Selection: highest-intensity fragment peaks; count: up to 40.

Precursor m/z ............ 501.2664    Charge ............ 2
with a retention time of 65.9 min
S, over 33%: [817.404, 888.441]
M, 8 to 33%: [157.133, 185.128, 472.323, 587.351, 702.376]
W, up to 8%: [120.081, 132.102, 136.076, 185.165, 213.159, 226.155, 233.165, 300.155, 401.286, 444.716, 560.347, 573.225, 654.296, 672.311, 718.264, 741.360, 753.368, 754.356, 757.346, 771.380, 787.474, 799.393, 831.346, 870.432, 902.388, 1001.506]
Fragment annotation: 132.102: y(1) | 401.286: y(3) | 472.323: y(4) | 587.351: y(5) | 702.376: y(6) | 817.404: y(7) | 888.441: y(8) | 185.128: b(2) | 300.155: b(3) | 757.346: b(7) | 870.432: b(8) | 799.393: y(7)-H2O | 157.133: a(2)
Likeliest peptide: LADDDARLL (confidence 0.99)
PTMs: none; Formula: C42H72N12O16; Mass error: -0.7 ppm; Share of listed intensity explained: 84%; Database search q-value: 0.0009; Source protein: Protein C1orf43 (C1orf43, Q9BWL3); Location: 79-87; Taxon: Homo sapiens; Neutral mass: 1000.518 Da; Residues the ladder does not order: none

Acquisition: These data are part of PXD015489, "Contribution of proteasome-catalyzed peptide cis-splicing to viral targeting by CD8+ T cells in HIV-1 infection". The sample was prepared from Homo sapiens. Peptides analyzed as is, no protease digest. Mass spectrometer: Orbitrap Fusion Lumos.